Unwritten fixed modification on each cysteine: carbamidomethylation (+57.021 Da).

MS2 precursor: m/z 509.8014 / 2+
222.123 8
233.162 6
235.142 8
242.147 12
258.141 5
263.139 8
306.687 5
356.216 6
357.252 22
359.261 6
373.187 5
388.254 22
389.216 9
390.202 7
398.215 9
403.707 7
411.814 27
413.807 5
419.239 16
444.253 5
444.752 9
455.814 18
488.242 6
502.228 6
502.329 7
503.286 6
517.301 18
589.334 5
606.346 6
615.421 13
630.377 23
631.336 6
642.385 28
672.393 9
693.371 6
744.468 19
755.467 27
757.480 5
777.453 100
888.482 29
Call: LQFLELQK (secure)
Mods: none; Calculated monoisotopic mass: 1017.5859 Da; Error: +2.3 ppm; Bond coverage: 4 of 7; Protein match: RAD50-interacting protein 1 (RINT1, Q6NUQ1); Residues: 503-510; Protein's organism: Homo sapiens
Peak assignments:
222.123 8 ?
233.162 6 ?
235.142 8 ?
242.147 12 b2
258.141 5 y2-NH3
263.139 8 ?
306.687 5 y5-H2O++
356.216 6 int. LEL
357.252 22 ?
359.261 6 ?
373.187 5 ?
388.254 22 y3
389.216 9 b3
390.202 7 int. FLE
398.215 9 ?
403.707 7 ?
411.814 27 ?
413.807 5 ?
419.239 16 ?
444.253 5 y7-H2O++
444.752 9 y7-NH3++
455.814 18 ?
488.242 6 ?
502.228 6 ?
502.329 7 ?
503.286 6 int. FLEL
517.301 18 y4
589.334 5 ?
606.346 6 ?
615.421 13 ?
630.377 23 y5
631.336 6 b5
642.385 28 ?
672.393 9 ?
693.371 6 ?
744.468 19 ?
755.467 27 ?
757.480 5 ?
777.453 100 y6
888.482 29 y7-NH3

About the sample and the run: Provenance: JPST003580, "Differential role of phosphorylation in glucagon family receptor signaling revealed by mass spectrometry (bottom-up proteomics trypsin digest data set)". Species: Homo sapiens. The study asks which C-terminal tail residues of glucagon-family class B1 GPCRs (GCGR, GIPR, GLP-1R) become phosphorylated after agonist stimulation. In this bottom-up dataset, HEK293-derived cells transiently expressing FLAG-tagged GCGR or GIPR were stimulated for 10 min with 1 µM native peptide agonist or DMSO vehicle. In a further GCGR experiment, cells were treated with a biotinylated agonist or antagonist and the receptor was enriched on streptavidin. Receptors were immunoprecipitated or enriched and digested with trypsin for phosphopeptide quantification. Sample details: strain: FreeStyle 293-F; material: cells; treatment: GIP (1-42); dose: 1 µM; time: 10 min. The peptides come from proteins digested with trypsin.